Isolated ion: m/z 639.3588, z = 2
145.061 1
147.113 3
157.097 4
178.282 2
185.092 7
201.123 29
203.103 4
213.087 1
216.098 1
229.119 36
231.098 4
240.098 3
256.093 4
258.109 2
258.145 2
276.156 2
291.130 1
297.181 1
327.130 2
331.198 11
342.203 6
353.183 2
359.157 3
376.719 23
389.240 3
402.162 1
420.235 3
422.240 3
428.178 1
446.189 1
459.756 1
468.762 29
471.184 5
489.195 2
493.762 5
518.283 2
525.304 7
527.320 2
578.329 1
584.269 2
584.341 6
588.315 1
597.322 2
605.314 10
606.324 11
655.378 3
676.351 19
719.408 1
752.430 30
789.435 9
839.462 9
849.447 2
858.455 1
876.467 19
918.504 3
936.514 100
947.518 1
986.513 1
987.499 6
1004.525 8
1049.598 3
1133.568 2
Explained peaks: {"147.113": "y1", "157.097": "PS-CO internal", "185.092": "PS internal", "201.123": "a2", "229.119": "b2", "331.198": "y3", "342.203": "b3", "353.183": "PSPA internal", "376.719": "y8++", "420.235": "y9++", "422.240": "PAGPV internal", "459.756": "y10-H2O++", "468.762": "y10++", "525.304": "y11++", "527.320": "y5", "584.341": "y6", "655.378": "y7", "752.430": "y8", "839.462": "y9", "918.504": "y10-H2O", "936.514": "y10", "947.518": "b10", "1049.598": "y11"}
Proposed peptide: DLLPSPAGPVPSK, 0.99
Elemental formula: C58H96N14O18
Cleavages seen: 9 of 12
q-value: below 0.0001
Organism: Homo sapiens

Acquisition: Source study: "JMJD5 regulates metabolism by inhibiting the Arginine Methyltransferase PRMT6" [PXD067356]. The study covers Homo sapiens and Mus musculus. PAC digest on HILIC beads (KingFisher) with trypsin; nanoLC on 25 cm Aurora C18 column, 70 min gradient; Orbitrap Fusion Lumos, DIA mode (45 windows). Protein digestion was performed with trypsin. Run on Orbitrap Fusion Lumos, fragmented with HCD.